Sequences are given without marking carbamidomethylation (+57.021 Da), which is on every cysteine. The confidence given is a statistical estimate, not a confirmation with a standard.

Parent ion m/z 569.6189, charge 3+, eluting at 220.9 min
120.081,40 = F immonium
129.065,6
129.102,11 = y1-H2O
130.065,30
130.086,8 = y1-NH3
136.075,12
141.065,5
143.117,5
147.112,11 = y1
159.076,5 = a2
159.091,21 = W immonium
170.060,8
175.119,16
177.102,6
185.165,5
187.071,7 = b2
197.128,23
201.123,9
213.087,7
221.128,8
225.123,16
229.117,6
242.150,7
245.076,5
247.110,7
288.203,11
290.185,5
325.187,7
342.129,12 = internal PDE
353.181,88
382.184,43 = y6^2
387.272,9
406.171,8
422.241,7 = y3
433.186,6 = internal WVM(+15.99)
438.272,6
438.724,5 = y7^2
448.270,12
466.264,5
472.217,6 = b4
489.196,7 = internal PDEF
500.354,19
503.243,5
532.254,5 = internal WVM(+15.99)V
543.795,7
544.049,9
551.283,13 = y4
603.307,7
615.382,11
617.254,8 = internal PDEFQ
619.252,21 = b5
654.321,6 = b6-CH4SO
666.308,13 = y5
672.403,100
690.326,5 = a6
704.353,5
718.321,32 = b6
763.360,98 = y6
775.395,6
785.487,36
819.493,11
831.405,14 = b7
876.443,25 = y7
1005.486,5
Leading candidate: ADWVM(+15.99)VLLPDEFQK (99%)
Modifications: oxidation on M5
Elemental formula: C79H119N17O23S
Theoretical neutral mass: 1705.8385 Da
Matched intensity: 44%
Residues whose order the peaks leave open: A1-D2, W3-V4, F12-Q13

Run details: Sample details: organism: Synechococcus; treatment: uninfected. Cleaved with trypsin. Data were collected with HCD fragmentation on Q Exactive.